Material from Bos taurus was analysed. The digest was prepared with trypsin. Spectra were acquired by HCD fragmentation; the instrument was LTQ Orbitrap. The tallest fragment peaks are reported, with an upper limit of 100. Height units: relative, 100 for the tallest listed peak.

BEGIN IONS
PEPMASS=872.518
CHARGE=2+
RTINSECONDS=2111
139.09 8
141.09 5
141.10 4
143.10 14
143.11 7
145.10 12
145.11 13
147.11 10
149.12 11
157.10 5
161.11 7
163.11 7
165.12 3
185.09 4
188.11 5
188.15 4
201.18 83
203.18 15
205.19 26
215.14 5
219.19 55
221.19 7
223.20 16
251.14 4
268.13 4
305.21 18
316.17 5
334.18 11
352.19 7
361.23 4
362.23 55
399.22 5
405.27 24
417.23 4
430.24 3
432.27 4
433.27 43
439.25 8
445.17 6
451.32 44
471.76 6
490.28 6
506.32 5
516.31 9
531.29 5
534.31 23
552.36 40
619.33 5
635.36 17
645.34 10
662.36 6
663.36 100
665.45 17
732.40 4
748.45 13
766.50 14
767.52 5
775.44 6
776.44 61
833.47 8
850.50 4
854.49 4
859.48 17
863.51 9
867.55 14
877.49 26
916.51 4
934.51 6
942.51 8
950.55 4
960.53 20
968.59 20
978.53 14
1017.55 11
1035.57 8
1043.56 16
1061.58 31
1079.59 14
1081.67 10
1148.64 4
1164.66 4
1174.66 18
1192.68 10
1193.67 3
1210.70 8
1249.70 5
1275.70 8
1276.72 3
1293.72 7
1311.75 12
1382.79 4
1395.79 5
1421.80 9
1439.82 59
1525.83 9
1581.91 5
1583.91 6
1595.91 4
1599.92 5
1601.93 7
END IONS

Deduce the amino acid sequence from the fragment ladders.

A neutral mass of 1743.021 Da follows from the precursor at m/z 872.518 with charge 2+.

y series, read from the C-terminus, beginning at water plus a proton (19.018):
y1 451.32: +432.30 = K(+304.21)
y2 552.36: +101.04 = T
y3 665.45: +113.09 = L/I
y4 766.50: +101.05 = T
y5 867.55: +101.05 = T
y6 968.59: +101.04 = T
y7 1081.67: +113.08 = L/I
y8 1210.70: +129.03 = E
y9 1311.75: +101.05 = T
y10 1382.79: +71.04 = A
Final y -> MH+: 361.24 = G with the terminal +304.21

Start at 1.007 (a proton) and follow the b series from the N-terminus:
b1 362.23: +361.22 = G with the terminal +304.21
b2 433.27: +71.04 = A
b3 534.31: +101.04 = T
b4 663.36: +129.05 = E
b5 776.44: +113.08 = L/I
b6 877.49: +101.05 = T
b7 978.53: +101.04 = T
b8 1079.59: +101.06 = T
b9 1192.68: +113.09 = L/I
b10 1293.72: +101.04 = T
Gap from the last b ion to MH+ - H2O: 432.30 = K(+304.21)

The spectrum matches (+304.21)-GATEITTTITK(+304.21), whose calculated mass is 1743.024 Da. The ladders do not distinguish L from I.

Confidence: 0.99
Fragment assignments: 451.32 y1 +K(+304.21), 552.36 y2 +T, 665.45 y3 +I, 766.50 y4 +T, 867.55 y5 +T, 968.59 y6 +T, 1081.67 y7 +I, 1210.70 y8 +E, 1311.75 y9 +T, 1382.79 y10 +A, 362.23 b1 +(+304.21)-G, 433.27 b2 +A, 534.31 b3 +T, 663.36 b4 +E, 776.44 b5 +I, 877.49 b6 +T, 978.53 b7 +T, 1079.59 b8 +T, 1192.68 b9 +I, 1293.72 b10 +T, 850.50 y5-NH3, 516.31 b3-H2O, 645.34 b4-H2O, 859.48 b6-H2O, 960.53 b7-H2O, 1061.58 b8-H2O, 1174.66 b9-H2O, 1275.70 b10-H2O, 405.27 a2, 506.32 a3, 635.36 a4, 748.45 a5, 863.51 parent-H2O++, 215.14 internal IT, 417.23 internal ITTT, 305.21 cleaved tag